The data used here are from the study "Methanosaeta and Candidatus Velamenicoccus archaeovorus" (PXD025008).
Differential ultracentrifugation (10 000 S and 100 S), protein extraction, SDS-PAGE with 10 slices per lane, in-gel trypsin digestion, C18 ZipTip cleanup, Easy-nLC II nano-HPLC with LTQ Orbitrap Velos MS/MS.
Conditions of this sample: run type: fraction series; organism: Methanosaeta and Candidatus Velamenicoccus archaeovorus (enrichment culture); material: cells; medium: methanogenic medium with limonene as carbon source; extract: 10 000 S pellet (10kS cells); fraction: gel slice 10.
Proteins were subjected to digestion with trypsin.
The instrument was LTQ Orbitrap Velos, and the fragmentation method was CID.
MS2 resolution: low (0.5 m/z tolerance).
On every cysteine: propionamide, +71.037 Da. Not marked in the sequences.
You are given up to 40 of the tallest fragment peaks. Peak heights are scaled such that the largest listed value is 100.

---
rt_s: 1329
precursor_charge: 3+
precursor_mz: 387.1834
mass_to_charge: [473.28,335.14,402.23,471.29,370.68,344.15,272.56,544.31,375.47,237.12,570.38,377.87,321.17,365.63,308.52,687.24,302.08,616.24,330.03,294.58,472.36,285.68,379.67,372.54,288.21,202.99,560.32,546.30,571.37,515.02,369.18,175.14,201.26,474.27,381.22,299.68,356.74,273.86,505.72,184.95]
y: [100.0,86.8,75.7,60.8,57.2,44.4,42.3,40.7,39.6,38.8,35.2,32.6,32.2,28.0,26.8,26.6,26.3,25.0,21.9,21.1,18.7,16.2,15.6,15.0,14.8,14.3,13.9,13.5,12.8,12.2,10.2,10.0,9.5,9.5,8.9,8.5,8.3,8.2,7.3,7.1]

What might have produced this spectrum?
MHDMTAANLR
Estimated confidence: very strong, 99%

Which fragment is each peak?
y(1)	175.14
y(4)(2+)	237.12
y(5)(2+)	272.56
y(2)	288.21
b(5)-H2O(2+)	299.68
b(5)(2+)	308.52
b(6)-H2O(2+)	335.14
b(6)(2+)	344.15
b(7)-H2O(2+)	370.68
b(7)(2+) or y(7)-H2O(2+)	379.67
p-H2O(3+)	381.22
y(3)	402.23
y(4)	473.28
y(4) 13C	474.27
y(9)-H2O(2+)	505.72
y(9)(2+)	515.02
y(5)	544.31
b(5)	616.24
b(6)	687.24

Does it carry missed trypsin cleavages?
Missed cleavages: none.

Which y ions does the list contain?
y1, y2, y3, y4, y5 and y9.

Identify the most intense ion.
The peak at m/z 473.28 belongs to y(4), i.e. the last 4 residues (ANLR), charge 1+.

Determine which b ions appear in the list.
b5 and b6.